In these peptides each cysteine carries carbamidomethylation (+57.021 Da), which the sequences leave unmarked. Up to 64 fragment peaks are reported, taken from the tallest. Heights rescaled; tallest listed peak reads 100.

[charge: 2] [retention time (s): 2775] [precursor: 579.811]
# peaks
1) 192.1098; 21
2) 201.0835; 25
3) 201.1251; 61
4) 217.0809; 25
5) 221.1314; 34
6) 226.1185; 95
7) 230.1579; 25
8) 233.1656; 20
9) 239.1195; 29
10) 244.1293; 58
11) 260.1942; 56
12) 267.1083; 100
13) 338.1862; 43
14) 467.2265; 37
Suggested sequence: SLHELFGDKL, 0.65
Observed mass: 1157.607 Da
Fragment assignments: y2 260.1942; b2 201.1251; b3 338.1862; b4 467.2265

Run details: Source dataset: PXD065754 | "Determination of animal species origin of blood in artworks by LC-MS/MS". Experimental condition: extract: tryptic peptide digest. The protein sample was treated with trypsin for digestion. Data acquired on timsTOF HT.